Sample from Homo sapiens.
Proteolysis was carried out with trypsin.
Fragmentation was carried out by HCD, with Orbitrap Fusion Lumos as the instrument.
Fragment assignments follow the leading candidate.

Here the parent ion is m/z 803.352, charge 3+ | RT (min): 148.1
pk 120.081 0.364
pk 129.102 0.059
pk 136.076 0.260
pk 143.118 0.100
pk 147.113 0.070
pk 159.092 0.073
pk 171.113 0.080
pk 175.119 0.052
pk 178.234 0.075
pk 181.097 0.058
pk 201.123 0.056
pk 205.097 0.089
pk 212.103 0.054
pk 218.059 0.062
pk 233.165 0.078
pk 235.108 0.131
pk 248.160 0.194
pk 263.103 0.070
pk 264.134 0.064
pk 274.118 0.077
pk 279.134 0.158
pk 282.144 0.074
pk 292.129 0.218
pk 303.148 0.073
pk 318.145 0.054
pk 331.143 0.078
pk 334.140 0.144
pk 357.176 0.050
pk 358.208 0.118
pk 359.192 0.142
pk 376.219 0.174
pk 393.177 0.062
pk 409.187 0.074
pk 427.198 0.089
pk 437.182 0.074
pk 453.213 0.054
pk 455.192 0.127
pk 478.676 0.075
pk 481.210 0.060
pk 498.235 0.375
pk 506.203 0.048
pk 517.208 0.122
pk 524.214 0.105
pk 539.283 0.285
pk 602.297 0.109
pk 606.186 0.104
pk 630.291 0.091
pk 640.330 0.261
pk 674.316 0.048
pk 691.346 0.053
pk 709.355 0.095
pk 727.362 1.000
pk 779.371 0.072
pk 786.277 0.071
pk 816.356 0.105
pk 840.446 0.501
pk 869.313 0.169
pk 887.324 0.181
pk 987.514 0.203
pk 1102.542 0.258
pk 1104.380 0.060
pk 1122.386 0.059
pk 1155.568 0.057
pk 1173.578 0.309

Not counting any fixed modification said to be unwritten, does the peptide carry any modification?
Yes - trioxidation on C5 and carbamidomethylation on C9.

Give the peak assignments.
147.113	y1 +K
248.160	y2 +T
376.219	y3 +Q
539.283	y4 +Y
640.330	y5 +T
727.362	y6 +S
840.446	y7 +L
987.514	y8 +F
1102.542	y9 +D
1173.578	y10 +A
205.097	b2 +FG
292.129	b3 +S
455.192	b4 +Y
606.186	b5 +C[+47.9847]
1122.386	b10
129.102	y1-H2O
358.208	y3-H2O
359.192	y3-NH3
709.355	y6-H2O
1155.568	y10-H2O
274.118	b3-H2O
437.182	b4-H2O
786.277	b7-H2O
887.324	b8-H2O
1104.380	b10-H2O
264.134	a3
427.198	a4
143.118	int GI-CO
171.113	int GI
201.123	int LS
218.059	int C[+57.0215]G
235.108	int DF-CO
263.103	int DF
331.143	int C[+57.0215]GI
334.140	int ADF
357.176	int GIAD
393.177	int TYQ
517.208	int PTTC[+57.0215]G
630.291	int PTTC[+57.0215]GI
120.081	immonium F
136.076	immonium Y

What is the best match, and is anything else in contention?
FGSYC[+47.9847]PTTC[+57.0215]GIADFLSTYQTK [very likely]

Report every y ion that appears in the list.
y1, y2, y3, y4, y5, y6, y7, y8, y9 and y10.

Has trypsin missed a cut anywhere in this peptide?
There are none.

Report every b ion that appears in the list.
b2, b3, b4, b5 and b10.

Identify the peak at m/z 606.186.
Ion: b5. m/z: 606.186. Corresponds to the first 5 residues (FGSYC), charge 1+.